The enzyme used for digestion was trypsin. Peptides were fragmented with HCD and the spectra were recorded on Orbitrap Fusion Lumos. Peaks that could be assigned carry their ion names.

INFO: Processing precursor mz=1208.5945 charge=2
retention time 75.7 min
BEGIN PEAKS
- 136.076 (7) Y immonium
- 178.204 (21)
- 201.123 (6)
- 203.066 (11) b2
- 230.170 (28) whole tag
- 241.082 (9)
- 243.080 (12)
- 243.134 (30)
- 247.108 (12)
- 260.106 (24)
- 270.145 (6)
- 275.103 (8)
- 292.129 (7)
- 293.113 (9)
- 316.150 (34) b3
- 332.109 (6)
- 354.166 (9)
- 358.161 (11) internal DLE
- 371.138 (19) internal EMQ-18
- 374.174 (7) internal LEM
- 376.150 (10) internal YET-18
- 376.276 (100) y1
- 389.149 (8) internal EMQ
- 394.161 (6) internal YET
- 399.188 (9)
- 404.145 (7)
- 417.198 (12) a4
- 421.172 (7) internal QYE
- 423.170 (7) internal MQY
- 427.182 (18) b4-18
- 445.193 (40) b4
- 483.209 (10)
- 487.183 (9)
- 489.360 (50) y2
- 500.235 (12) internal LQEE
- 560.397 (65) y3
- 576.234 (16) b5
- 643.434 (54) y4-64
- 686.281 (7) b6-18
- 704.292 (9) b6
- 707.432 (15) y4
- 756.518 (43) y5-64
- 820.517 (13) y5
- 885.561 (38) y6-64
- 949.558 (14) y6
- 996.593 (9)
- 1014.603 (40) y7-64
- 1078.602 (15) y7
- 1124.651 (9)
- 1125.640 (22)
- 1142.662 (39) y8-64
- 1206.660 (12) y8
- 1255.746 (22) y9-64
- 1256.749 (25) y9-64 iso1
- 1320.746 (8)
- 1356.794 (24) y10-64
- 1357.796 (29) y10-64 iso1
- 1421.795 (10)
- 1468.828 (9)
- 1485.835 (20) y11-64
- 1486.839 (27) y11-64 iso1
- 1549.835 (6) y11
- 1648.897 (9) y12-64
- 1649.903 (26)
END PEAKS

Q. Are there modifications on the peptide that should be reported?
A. Yes, it is modified: oxidation on M15 and a TMT 6/10/11-plex tag on K18.

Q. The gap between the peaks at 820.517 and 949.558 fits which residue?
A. Between the peaks lies a gap of 129.041, matching glutamate (E), for which the residue mass is 129.043.

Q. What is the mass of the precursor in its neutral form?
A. (m/z − 1.00728) × 2 = 2415.174 Da.

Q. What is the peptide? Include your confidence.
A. SDLEMQYETLQEELM(+15.99)ALK(+229.16) (99%)

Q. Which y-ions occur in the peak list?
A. y1, y2, y3, y4, y5, y6, y7, y8 and y11.

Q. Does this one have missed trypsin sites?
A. None present.

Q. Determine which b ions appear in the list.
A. b2, b3, b4, b5 and b6.